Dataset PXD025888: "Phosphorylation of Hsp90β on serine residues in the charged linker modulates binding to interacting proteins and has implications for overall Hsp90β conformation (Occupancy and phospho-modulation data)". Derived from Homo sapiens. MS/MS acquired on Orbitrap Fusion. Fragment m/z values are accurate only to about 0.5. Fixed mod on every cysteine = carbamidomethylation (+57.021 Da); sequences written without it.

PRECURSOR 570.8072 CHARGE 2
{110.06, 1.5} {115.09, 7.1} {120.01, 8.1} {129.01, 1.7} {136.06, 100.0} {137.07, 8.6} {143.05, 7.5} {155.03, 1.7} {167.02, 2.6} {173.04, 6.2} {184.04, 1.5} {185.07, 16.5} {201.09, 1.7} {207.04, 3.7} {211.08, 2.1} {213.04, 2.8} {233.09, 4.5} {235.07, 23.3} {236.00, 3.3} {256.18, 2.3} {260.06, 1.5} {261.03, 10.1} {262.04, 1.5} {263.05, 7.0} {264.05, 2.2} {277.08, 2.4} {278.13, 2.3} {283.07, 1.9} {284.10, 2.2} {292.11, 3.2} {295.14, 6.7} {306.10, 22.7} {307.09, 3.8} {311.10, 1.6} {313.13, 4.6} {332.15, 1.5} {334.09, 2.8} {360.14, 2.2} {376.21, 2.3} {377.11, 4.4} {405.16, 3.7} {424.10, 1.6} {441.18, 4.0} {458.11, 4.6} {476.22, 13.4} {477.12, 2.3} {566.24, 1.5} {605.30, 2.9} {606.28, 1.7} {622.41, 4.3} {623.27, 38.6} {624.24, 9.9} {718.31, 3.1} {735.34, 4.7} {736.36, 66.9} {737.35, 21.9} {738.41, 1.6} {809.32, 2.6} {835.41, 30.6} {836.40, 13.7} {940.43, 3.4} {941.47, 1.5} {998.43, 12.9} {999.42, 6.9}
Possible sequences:
1. AAYVLFYQR(+10): 99%
Calculated mass: 1139.6003 Da
Error: -0.4 ppm
Matched intensity: 74%
Backbone bonds with an ion: 7 of 8
Fragment assignments:
| m/z | ion |
|---|---|
| 185.07 | y1 +R(+10) |
| 313.13 | y2 +Q |
| 476.22 | y3 +Y |
| 623.27 | y4 +F |
| 736.36 | y5 +L |
| 835.41 | y6 +V |
| 998.43 | y7 +Y |
| 143.05 | b2 +AA |
| 306.10 | b3 +Y |
| 405.16 | b4 +V |
| 167.02 | y1-18 |
| 295.14 | y2-18 |
| 458.11 | y3-18 |
| 605.30 | y4-18 |
| 718.31 | y5-18 |
| 115.09 | a2 |
| 120.01 | immonium F |
| 136.06 | immonium Y |
| 477.12 | y3+i |
| 624.24 | y4+i |
| 737.35 | y5+i |
| 836.40 | y6+i |
| 999.42 | y7+i |